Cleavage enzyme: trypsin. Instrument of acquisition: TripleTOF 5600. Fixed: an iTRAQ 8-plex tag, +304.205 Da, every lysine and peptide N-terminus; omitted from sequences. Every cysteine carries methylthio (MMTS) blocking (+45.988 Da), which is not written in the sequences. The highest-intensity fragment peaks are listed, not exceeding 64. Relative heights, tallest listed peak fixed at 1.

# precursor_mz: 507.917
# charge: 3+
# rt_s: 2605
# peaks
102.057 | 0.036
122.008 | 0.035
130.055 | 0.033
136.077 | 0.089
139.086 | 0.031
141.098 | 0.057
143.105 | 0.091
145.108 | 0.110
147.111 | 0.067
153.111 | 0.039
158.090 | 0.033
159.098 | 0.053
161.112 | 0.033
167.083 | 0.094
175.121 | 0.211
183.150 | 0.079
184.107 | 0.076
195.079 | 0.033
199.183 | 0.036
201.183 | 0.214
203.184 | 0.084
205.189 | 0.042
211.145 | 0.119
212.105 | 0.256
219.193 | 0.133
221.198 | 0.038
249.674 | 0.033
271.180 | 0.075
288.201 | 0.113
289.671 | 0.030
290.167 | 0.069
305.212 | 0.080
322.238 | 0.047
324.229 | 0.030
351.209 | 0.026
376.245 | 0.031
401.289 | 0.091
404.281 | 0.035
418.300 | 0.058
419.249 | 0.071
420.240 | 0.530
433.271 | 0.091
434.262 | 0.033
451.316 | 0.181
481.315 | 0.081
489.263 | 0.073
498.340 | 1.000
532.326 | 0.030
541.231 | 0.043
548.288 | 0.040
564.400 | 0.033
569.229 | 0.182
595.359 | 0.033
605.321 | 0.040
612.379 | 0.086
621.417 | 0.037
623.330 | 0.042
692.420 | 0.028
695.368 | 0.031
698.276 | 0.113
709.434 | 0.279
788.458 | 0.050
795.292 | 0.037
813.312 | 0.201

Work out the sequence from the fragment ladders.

In neutral form, the 3+ precursor at m/z 507.917 has a mass of 1520.729 Da.

y series | from C-terminus | start H2O + H+ (19.018):
y1 175.121: +156.103 = R
y2 288.201: +113.080 = L/I
y3 401.289: +113.088 = L/I
y4 498.340: +97.051 = P
y5 612.379: +114.039 = N
y6 709.434: +97.055 = P
From the last y ion to the whole peptide (MH+): 812.30 = a gap, not read here

b series from the N-terminal end, starting value H+ (1.007):
b1 420.240: +419.233 = D with the terminal +304.21
b2 569.229: +148.989 = C(+45.99)
b3 698.276: +129.047 = E
b4 813.312: +115.036 = D

We match the spectrum to DCEDPNPLIR, calculated mass 1520.727 Da. Note that the steps do not separate L from I.

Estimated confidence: 99%
Matched peaks: 175.12 y1, 288.20 y2, 401.29 y3, 498.34 y4, 249.67 y4 2+, 612.38 y5, 709.43 y6, 420.24 b1, 569.23 b2, 698.28 b3, 813.31 b4, 158.09 y1-NH3, 271.18 y2-NH3, 481.32 y4-NH3, 595.36 y5-NH3, 692.42 y6-NH3, 795.29 b4-H2O, 183.15 internal PL-CO, 184.11 internal PN-CO, 211.15 internal PL, 212.11 internal PN, 324.23 internal PLI, 305.21 intact tag